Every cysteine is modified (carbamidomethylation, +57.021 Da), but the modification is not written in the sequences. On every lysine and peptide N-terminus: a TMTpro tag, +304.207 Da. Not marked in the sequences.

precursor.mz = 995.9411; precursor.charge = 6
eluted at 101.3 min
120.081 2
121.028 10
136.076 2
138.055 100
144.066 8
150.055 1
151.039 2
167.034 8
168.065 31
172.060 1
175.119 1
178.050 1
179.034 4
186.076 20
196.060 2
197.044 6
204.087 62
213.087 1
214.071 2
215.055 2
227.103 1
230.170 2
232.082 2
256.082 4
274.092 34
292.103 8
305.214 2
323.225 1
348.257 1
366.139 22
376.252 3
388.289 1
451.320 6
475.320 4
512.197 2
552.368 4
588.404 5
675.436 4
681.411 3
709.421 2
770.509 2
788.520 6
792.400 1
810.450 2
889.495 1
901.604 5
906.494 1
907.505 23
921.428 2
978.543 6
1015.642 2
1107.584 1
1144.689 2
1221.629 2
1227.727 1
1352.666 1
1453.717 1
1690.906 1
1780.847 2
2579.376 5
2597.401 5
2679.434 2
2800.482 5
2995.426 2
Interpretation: AVISLLN(HexNAc6Hex7Fuc1NeuAc3)ETMNEAPEETK isolated at M+1
Estimated probability: 90%
Formula: C229[13C]14H400N32[15N]4O131S; Monoisotopic mass: 5968.5817 Da; Explained intensity: 84%; Cleavages seen: 17 of 17; Precursor neutral mass: 5969.603 Da (M+1 peak); Residues the ladder does not order: none
Peak annotations:
- HexNAc fragment, 138.055
- HexNAc fragment, 144.066
- HexNAc-2H2O, 168.065
- HexNAc-H2O, 186.076
- HexNAc, 204.087
- int PE, 227.103
- NeuAc-H2O, 274.092
- NeuAc, 292.103
- cleaved tag, 305.214
- a1, 348.257
- HexHexNAc, 366.139
- b1, 376.252
- y1, 451.320
- b2, 475.320
- HexHexNAcFuc, 512.197
- y2, 552.368
- b3, 588.404
- b4, 675.436
- y3, 681.411
- b5-H2O, 770.509
- b5, 788.520
- y4, 810.450
- y5-H2O, 889.495
- b6, 901.604
- y5, 907.505
- y6, 978.543
- b7, 1015.642
- y7, 1107.584
- b8, 1144.689
- y8, 1221.629
- b9-H2O, 1227.727
- y9, 1352.666
- y10, 1453.717
- b13, 1690.906
- Y0, 2597.401
- Y1, 2800.482

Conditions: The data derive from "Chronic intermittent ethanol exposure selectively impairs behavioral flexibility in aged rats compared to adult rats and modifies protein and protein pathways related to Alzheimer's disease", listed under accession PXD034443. The sample material stems from Rattus norvegicus. Protease used: trypsin. Instrument for these spectra: Q Exactive HF.